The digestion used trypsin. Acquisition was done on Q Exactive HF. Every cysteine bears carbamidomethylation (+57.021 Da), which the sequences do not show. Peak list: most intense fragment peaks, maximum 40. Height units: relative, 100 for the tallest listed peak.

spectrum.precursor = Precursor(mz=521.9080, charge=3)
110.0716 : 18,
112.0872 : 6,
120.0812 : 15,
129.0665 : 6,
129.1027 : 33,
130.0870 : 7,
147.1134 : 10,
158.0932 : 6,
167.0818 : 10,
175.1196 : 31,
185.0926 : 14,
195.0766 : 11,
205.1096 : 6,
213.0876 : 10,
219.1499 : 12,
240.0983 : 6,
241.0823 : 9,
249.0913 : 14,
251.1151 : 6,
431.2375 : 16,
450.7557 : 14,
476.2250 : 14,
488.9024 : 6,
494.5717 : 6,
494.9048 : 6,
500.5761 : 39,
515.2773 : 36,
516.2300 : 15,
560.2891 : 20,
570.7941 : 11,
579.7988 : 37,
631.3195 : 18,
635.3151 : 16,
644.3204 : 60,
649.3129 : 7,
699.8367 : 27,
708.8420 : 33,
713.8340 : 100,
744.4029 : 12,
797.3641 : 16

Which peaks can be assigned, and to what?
{"175.12": "y1", "431.24": "y3", "631.32": "y5", "744.40": "y6", "450.76": "y7++", "515.28": "y8++", "579.80": "y9++", "644.32": "y10++", "708.84": "y11++", "158.09": "y1-NH3", "570.79": "y9-H2O++", "635.32": "y10-H2O++", "699.84": "y11-H2O++", "213.09": "b2-CH4SO", "249.09": "a2", "500.58": "precursor-CH4SO+++", "516.23": "precursor-NH3+++", "112.09": "immonium R-NH3"}

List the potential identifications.
- M[Oxidation]EEEERLAEQQR, probability 0.99

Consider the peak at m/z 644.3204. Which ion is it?
The identity of the m/z 644.3204 peak is y10++: the last 10 residues (EEERLAEQQR), charge 2+.

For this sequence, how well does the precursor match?
+1.7 ppm, based on a calculated m/z of 521.9071.